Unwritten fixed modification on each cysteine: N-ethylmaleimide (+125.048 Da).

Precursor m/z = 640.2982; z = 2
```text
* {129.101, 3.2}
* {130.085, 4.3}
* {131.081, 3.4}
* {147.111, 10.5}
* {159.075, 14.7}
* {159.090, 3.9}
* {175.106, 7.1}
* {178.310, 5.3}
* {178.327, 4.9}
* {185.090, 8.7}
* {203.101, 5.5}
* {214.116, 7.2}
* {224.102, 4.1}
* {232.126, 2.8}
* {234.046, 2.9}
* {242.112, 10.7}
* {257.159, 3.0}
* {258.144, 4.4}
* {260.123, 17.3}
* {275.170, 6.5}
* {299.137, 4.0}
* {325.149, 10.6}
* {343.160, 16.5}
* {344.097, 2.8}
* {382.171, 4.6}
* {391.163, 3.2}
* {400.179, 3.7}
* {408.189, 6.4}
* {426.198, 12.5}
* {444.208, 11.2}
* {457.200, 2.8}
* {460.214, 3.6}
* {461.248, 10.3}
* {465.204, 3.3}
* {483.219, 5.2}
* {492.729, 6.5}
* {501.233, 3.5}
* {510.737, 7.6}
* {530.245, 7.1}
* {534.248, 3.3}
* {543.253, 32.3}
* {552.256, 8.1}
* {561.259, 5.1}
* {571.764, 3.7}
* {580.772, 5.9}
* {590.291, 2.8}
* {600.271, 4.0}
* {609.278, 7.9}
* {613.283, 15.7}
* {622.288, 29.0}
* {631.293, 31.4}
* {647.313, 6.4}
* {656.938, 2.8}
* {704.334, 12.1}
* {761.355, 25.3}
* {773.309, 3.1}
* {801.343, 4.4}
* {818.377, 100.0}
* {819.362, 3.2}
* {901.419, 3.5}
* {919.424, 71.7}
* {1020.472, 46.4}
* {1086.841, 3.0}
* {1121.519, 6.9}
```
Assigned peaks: 147.11 -> y1 +K, 275.17 -> y2 +Q, 461.25 -> y3 +W, 590.29 -> y4 +E, 647.31 -> y5 +G, 704.33 -> y6 +G, 761.36 -> y7 +G, 818.38 -> y8 +G, 919.42 -> y9 +T, 460.21 -> y9++, 1020.47 -> y10 +T, 510.74 -> y10++, 1121.52 -> y11 +T, 561.26 -> y11++, 159.08 -> b2 +TG, 260.12 -> b3 +T, 129.10 -> y1-H2O, 130.09 -> y1-NH3, 257.16 -> y2-H2O, 258.14 -> y2-NH3, 901.42 -> y9-H2O, 552.26 -> y11-H2O++, 580.77 -> y12-H2O++, 242.11 -> b3-H2O, 343.16 -> b4-H2O, 444.21 -> b5-H2O, 501.23 -> b6-H2O, 801.34 -> b10-H2O, 131.08 -> a2, 232.13 -> a3, 631.29 -> parent-H2O++, 175.11 -> int TT-CO, 185.09 -> int TT-H2O, 203.10 -> int TT, 159.09 -> W immonium
Candidate peptides: {"TGTTTGGGGEWQK": "99%"}
Molecular formula: C53H82N16O21; Mass error: -1.7 ppm; Explained intensity: 70%; Measured neutral mass: 1278.582 Da; Order taken from the database: T1-G2

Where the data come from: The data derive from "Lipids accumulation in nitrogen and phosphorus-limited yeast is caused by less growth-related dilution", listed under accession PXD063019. Organisms in this study: Yarrowia lipolytica and Rhodotorula toruloides. Recorded for this sample: strain: IFO0880; material: cells; method: label-free data-dependent acquisition, Orbitrap Fusion Lumos. Enzymatic digestion was performed using trypsin. Ions fragmented via HCD.